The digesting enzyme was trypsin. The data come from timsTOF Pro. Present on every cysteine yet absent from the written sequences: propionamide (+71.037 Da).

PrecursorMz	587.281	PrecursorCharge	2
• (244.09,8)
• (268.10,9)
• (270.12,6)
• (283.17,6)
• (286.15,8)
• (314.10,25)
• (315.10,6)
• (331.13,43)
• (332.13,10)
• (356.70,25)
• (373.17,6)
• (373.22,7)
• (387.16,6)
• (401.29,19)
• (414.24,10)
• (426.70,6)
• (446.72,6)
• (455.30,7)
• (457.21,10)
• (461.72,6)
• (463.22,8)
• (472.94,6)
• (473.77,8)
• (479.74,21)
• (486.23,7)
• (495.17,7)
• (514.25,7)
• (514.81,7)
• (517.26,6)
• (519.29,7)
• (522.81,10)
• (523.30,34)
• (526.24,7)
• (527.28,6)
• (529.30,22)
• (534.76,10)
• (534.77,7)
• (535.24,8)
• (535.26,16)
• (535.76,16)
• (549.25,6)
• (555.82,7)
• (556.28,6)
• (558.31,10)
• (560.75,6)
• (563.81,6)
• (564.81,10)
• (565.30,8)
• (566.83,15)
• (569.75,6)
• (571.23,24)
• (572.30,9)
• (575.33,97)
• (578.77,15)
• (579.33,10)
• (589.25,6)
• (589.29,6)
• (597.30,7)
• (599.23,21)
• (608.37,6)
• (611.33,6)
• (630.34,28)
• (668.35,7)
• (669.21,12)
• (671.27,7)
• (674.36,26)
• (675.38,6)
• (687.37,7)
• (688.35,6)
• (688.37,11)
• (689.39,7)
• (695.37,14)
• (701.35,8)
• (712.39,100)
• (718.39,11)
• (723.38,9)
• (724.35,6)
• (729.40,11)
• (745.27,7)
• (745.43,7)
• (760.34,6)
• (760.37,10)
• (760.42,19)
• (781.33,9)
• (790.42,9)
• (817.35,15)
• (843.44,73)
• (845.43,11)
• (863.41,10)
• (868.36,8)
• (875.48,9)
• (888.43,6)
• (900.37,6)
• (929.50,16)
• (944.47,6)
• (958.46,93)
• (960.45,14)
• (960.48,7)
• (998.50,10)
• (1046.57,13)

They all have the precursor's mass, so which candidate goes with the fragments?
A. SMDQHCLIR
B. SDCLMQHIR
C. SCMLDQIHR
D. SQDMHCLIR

It is D, SQDMHCLIR. For the b and y ions, the match counts are 5 for A, 0 for B, 1 for C and 9 for D.

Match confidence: 99%
Ion assignments: 712.39 = y5, 575.33 = y4, 958.46 = y7, 843.44 = y6, 331.13 = b3, 356.70 = y5²⁺, 314.10 = b3-NH3, 571.23 = a5, 599.23 = b5, 479.74 = y7²⁺, 401.29 = y3, 535.76 = y8-NH3²⁺ M+1, 535.26 = y8-NH3²⁺, 578.77 = parent-NH3²⁺, 695.37 = y5-NH3, 534.76 = y8-H2O²⁺, 558.31 = y4-NH3, 244.09 = int. QD, 868.36 = b7-H2O